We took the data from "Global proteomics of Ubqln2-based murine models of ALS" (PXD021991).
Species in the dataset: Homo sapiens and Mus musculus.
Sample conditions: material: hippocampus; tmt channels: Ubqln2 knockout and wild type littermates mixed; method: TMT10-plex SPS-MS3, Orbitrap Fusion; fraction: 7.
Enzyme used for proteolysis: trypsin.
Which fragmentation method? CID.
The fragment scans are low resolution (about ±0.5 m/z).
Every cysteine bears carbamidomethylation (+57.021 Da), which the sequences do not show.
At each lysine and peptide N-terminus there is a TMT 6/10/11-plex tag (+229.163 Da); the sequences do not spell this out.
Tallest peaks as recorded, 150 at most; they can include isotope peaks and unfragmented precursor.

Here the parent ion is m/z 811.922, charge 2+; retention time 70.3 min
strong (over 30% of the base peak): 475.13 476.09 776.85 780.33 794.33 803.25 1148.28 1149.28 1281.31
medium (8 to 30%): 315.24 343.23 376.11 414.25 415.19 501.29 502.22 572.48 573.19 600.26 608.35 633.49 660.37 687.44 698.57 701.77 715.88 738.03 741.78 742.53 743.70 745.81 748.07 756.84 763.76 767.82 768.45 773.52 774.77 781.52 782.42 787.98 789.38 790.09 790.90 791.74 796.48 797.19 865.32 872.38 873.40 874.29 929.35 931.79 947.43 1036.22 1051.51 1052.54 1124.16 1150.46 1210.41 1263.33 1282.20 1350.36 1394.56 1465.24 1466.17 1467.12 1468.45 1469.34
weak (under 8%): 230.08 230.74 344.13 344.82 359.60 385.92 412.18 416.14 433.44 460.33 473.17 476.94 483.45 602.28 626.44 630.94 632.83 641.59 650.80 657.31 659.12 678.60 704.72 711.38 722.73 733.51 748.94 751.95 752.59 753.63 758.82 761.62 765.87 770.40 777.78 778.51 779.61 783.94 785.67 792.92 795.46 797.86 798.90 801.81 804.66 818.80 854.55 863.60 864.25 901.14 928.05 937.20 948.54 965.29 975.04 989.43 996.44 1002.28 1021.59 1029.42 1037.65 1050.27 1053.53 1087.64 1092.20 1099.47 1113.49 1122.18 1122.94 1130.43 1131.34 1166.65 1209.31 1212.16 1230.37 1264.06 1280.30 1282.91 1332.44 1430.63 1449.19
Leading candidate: LASASTWSDGGSVR [unlikely]; else IASASTWSDGGSVR [unlikely]
These differ only by I and L, which have the same mass.
Explained peaks, assuming the first: 315.24: a1; 343.23: b1; 414.25: b2; 473.17: a3; 475.13: y5; 501.29: b3; 572.48: b4; 573.19: y6-NH3; 803.25: parent-H2O^2; 947.43: y9-NH3; 948.54: y9-NH3 iso1; 1051.51: y10; 1052.54: y10 iso1; 1130.43: b9-H2O; 1148.28: b9; 1430.63: b13-H2O